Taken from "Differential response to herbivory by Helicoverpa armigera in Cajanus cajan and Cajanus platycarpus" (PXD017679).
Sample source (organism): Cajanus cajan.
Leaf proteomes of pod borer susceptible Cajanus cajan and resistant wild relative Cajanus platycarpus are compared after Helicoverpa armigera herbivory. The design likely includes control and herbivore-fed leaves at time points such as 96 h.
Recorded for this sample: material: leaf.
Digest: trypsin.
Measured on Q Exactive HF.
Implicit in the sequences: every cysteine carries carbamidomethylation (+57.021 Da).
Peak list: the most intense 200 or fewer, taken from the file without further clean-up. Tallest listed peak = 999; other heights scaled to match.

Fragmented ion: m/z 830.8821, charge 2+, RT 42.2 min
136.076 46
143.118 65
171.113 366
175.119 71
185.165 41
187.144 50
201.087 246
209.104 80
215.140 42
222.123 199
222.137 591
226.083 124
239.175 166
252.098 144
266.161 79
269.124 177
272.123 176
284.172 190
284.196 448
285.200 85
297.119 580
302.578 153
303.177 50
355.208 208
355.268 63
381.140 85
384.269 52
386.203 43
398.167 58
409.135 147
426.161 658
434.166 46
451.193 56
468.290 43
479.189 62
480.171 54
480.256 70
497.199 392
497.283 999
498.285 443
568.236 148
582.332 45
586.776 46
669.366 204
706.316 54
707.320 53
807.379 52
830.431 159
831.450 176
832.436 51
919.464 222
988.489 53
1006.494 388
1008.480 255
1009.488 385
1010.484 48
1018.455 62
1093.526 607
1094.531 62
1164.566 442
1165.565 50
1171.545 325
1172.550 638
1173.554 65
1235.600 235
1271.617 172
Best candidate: [-17.0265]-QNAEAASSSYSNIAHK - 99%
PTMs: cyclisation to pyroglutamate on the N-terminus | Cleavages seen: 12 of 15 | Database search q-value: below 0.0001 | Source protein: DUF1995 domain-containing protein (KK1_003173, A0A151SQA7) | Protein positions: 70-85 | Measured neutral mass: 1659.750 Da
Assigned peaks: y2 = 284.172 | y3 = 355.208 | y4 = 468.290 | y5 = 582.332 | y6 = 669.366 | y8 = 919.464 | y9 = 1006.494 | y10 = 1093.526 | y11 = 1164.566 | y12 = 1235.600 | b2 = 226.083 | b3 = 297.119 | b4 = 426.161 | b5 = 497.199 | b6 = 568.236 | y2-H2O = 266.161 | y9-H2O = 988.489 | b4-NH3 = 409.135 | b5-H2O = 479.189 | b5-NH3 = 480.171 | a3 = 269.124 | a4 = 398.167 | internal-AE = 201.087 | internal-AH = 209.104 | internal-AEA = 272.123 | internal-SNIA = 386.203 | imm Y = 136.076 | y10 isotope = 1094.531 | y11 isotope = 1165.565